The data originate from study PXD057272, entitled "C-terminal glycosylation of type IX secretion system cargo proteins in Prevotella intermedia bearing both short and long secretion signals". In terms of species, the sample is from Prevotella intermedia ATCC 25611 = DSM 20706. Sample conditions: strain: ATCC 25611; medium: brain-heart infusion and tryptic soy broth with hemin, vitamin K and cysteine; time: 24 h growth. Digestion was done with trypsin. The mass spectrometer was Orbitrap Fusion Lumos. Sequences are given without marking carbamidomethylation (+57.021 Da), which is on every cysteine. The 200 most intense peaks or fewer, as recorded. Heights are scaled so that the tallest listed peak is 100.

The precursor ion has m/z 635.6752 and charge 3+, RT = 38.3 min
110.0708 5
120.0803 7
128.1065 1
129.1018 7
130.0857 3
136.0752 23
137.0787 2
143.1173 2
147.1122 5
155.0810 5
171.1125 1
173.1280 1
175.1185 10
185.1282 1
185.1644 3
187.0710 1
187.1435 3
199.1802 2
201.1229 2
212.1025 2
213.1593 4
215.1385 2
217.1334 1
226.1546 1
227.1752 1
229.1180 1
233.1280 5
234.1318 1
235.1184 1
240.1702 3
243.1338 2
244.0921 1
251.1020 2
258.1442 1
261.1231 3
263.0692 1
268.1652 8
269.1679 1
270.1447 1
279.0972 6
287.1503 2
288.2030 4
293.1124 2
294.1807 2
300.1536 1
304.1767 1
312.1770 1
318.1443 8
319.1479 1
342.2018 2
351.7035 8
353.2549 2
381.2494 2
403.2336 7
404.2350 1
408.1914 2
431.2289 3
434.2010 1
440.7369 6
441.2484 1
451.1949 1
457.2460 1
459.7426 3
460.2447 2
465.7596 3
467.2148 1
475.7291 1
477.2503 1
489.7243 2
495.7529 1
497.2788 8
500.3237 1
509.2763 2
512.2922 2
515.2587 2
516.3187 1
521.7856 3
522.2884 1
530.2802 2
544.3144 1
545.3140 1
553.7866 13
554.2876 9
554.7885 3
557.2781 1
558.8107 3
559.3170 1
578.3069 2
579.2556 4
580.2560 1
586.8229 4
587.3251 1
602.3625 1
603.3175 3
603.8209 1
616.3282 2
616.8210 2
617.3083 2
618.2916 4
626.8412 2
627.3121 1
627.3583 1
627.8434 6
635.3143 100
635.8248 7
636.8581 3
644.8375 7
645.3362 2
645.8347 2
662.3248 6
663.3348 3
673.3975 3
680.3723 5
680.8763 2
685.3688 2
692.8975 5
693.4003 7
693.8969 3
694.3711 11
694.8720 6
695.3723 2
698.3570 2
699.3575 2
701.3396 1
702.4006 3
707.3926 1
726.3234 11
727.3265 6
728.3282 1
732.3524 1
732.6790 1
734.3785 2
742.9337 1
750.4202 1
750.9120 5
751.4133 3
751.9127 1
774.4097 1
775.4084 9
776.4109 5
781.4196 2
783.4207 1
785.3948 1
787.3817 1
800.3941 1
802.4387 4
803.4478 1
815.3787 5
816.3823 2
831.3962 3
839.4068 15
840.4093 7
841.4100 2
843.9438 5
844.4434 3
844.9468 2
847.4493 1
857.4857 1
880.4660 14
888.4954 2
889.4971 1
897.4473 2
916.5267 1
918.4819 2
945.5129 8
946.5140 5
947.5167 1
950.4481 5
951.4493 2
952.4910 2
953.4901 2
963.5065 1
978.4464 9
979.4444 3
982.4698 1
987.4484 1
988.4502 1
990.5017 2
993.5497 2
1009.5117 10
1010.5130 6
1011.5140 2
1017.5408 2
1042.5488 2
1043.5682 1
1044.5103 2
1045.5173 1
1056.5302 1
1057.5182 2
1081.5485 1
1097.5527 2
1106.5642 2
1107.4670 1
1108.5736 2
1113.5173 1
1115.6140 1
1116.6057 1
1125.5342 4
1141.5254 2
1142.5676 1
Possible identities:
  KPQAENIHVVN(deam)GVIEGLS (prob. 85%)
PTMs: deamidation on N11 | Molecular formula: C83H137N23O28 | Monoisotopic mass: 1904.0003 Da | Share of listed intensity explained: 11% | Bond coverage: 10 of 17 | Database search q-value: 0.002 | Neutral mass: 1904.004 Da | Stretches of unproven order: K1-P2, Q3-I7, E15-G16, L17-S18
Fragment ions: 226.15: b2, 781.42: b7, 918.48: b8, 459.74: b8 2+, 1017.54: b9, 509.28: b9 2+, 558.81: b10 2+, 616.33: b11 2+, 644.84: b12 2+, 694.37: b13 2+, 750.91: b14 2+, 843.94: b16 2+, 201.12: y2-H2O, 258.14: y3-H2O, 685.37: b13-H2O 2+, 110.07: H immonium, 460.24: b8 2+ iso1, 559.32: b10 2+ iso1, 645.34: b12 2+ iso1, 645.83: b12 2+ iso2, 694.87: b13 2+ iso1, 695.37: b13 2+ iso2, 751.41: b14 2+ iso1, 751.91: b14 2+ iso2, 844.44: b16 2+ iso1, 844.95: b16 2+ iso2